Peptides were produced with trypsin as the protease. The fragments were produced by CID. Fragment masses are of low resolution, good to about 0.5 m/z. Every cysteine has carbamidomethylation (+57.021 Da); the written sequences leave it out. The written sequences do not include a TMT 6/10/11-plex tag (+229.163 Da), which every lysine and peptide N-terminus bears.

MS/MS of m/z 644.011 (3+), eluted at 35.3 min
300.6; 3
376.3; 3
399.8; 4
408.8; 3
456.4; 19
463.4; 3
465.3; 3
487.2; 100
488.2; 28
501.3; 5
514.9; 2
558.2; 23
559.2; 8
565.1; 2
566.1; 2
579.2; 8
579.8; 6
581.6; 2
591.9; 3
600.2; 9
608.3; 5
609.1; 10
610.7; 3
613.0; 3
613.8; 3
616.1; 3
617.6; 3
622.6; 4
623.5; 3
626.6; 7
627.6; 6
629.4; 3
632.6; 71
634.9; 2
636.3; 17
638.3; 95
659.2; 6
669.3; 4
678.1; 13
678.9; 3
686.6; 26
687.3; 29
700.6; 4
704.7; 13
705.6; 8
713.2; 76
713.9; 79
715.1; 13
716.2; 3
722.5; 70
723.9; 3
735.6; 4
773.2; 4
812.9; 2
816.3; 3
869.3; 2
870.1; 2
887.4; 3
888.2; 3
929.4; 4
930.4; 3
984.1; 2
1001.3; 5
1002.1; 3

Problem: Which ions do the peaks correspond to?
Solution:
487.2 → y4
558.2 → y5 +A
659.2 → y6 +T
773.2 → y7 +N
887.4 → y8 +N
1001.3 → y9 +N
501.3 → y9^2+
608.3 → y11^2+ +TL
816.3 → b6
929.4 → b7 +L
636.3 → b10^2+ +NNN
686.6 → b11^2+ +T
722.5 → b12^2+ +A
678.1 → b11-H2O^2+
713.2 → b12-H2O^2+
638.3 → precursor-H2O^3+
488.2 → y4 isotope
559.2 → y5 isotope
930.4 → b7 isotope
1002.1 → y9 isotope

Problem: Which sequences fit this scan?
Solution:
- TPSTVTLNNNTAPTNR | confident

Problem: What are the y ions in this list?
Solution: y4, y5, y6, y7, y8, y9 and y11.

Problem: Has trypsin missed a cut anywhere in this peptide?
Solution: None.

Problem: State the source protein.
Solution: Kinase D-interacting substrate of 220 kDa (Kidins220, E9Q9B7), residues 1702 to 1717; it is shared, with other genes numbering 1.

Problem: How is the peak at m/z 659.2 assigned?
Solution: Peak m/z 659.2 -> y6: the last 6 residues (TAPTNR), charge 1+.